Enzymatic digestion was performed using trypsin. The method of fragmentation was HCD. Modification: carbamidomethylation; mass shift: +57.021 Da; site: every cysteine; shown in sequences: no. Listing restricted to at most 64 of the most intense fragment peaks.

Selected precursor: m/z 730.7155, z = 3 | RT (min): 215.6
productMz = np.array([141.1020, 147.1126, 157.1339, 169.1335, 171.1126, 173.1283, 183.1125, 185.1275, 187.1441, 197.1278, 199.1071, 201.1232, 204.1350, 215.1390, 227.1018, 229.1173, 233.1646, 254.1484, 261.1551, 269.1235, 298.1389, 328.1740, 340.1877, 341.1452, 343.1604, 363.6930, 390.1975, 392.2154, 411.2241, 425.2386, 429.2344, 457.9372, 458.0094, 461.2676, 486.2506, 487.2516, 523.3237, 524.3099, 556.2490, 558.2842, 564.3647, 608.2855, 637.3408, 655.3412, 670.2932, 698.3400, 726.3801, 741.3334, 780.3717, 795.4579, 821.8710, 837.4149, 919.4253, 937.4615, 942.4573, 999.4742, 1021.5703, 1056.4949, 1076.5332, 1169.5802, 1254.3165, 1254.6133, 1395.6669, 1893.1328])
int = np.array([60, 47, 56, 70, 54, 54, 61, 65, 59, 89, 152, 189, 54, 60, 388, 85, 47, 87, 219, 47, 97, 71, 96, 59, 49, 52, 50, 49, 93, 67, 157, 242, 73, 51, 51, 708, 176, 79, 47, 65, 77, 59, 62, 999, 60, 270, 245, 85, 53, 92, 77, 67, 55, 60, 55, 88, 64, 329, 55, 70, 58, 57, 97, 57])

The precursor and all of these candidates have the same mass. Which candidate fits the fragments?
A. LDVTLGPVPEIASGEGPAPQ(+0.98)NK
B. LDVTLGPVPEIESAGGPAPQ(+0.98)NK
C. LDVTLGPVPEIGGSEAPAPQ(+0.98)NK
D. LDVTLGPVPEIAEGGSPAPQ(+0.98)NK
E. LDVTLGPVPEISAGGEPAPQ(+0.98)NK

C. Ion matches (b and y): 15 for A, 15 for B, 18 for C, 15 for D and 15 for E.

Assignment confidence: probable, 95%
Ion assignments: {"y1": 147.1126, "y2": 261.1551, "y3": 390.1975, "y4": 487.2516, "y5": 558.2842, "y6": 655.3412, "y6²⁺": 328.1740, "y7": 726.3801, "y7²⁺": 363.6930, "y9": 942.4573, "y10": 999.4742, "y11": 1056.4949, "y12": 1169.5802, "y14": 1395.6669, "y14²⁺": 698.3400, "b2": 229.1173, "b4": 429.2344, "b8": 795.4579, "y8-H2O": 837.4149, "b4-H2O": 411.2241, "b5-H2O": 524.3099, "a2": 201.1232, "int PV-CO": 169.1335, "int LG": 171.1126, "int TL-CO": 187.1441, "int PV": 197.1278, "int PE-CO": 199.1071, "int TL": 215.1390, "int PE": 227.1018, "int GPV": 254.1484, "int EAP": 298.1389, "int PEI": 340.1877, "int PQ(+0.98)N": 341.1452}